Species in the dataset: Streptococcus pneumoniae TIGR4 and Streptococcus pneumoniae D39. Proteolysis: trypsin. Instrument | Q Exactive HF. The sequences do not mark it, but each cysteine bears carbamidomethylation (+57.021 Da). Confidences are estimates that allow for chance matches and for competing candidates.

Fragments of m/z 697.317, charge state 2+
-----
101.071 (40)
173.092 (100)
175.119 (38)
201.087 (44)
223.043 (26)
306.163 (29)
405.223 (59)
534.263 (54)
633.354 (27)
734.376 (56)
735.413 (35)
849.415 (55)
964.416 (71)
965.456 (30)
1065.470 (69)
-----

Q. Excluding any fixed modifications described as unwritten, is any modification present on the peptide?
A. No.

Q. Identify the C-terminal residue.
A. Arginine (R).

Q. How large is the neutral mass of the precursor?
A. Computed: 1392.619 Da. Method: (m/z − 1.00728) × 2.

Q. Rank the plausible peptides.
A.
- AEQTDDTVEVMR: 99%

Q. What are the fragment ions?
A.
m/z 101.07: imm Q
m/z 173.09: a2
m/z 175.12: y1
m/z 201.09: b2
m/z 306.16: y2
m/z 405.22: y3
m/z 534.26: y4
m/z 734.38: y6
m/z 849.42: y7
m/z 964.42: y8
m/z 1065.47: y9

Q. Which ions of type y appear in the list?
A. y1, y2, y3, y4, y6, y7, y8 and y9.

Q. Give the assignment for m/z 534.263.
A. Peak m/z 534.263 -> y4: the last 4 residues (EVMR), charge 1+.